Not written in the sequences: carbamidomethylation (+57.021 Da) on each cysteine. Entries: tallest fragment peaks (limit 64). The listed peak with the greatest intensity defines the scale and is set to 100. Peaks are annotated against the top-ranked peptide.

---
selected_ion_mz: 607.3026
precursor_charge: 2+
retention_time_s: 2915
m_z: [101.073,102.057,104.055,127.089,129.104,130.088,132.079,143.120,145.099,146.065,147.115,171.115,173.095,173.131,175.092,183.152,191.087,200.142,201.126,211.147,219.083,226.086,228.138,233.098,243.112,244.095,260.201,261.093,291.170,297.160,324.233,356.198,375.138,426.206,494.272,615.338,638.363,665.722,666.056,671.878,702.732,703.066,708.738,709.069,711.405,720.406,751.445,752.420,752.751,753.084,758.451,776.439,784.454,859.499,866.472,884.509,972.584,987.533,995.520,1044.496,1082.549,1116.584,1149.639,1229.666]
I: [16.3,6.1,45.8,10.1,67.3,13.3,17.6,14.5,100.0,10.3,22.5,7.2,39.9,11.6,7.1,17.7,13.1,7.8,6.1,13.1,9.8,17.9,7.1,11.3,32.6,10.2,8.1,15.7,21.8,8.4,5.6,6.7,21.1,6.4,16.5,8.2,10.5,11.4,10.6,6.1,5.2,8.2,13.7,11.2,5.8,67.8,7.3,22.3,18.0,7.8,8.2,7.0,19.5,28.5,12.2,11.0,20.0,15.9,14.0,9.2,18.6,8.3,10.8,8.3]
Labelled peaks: immonium E (102.06); immonium M (104.06); y(1)-18 (129.10); y(1)-17 (130.09); y(1) (147.12); a(2) (191.09); b(2) (219.08); y(2) (260.20); y(5) (638.36); y(6) (751.45); y(7) (866.47); y(8) (995.52); y(9) (1082.55)
Proposed peptide: MSEDLTNYLK - very high
Elemental formula: C52H84N12O19S
Monoisotopic mass: 1212.5696 Da
Precursor error: +17.3 ppm
Bonds covered: 7 of 9
Measured neutral mass: 1212.591 Da
Residues whose order the peaks leave open: T6-Y8
Probable second peptide in the scan: TAMENLSIKPIIEPIRGGTDGSK/4 at m/z 607.59, with b(2) (173.10); y(3) (291.17); y(10) (987.53); y(11) (1116.58); y(12) (1229.67)

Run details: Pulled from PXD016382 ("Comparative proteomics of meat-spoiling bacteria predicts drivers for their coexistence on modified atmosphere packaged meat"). Digest: trypsin. Instrument: Q Exactive HF-X (fragmentation by HCD).